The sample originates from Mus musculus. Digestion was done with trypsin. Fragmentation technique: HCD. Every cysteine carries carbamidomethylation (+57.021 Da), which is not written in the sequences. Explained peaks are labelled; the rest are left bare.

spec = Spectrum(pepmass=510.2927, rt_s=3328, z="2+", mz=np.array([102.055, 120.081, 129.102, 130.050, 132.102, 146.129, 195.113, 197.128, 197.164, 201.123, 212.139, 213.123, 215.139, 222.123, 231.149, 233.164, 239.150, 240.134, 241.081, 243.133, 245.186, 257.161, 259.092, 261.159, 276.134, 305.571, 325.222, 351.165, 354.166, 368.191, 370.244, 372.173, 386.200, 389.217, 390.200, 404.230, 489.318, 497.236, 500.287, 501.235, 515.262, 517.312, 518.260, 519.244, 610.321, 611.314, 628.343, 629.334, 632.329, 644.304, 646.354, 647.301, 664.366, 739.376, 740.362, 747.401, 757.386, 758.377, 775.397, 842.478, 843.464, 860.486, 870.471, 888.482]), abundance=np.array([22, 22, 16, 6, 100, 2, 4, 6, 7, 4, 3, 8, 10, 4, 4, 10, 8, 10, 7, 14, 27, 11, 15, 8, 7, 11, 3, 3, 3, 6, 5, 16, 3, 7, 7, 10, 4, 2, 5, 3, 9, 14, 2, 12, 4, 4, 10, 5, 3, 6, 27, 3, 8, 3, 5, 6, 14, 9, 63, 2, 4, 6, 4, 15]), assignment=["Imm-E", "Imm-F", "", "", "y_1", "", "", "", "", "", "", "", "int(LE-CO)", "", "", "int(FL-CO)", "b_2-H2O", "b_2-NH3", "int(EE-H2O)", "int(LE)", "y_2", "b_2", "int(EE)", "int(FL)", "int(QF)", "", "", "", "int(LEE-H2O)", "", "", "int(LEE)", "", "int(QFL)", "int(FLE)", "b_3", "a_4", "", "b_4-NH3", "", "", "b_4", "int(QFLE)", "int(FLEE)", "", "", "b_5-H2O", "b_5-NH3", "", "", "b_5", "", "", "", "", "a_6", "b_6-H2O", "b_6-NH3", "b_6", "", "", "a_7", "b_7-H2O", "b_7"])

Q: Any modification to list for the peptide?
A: No, none to report.

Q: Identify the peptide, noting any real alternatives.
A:
  KQFLEELL - 99%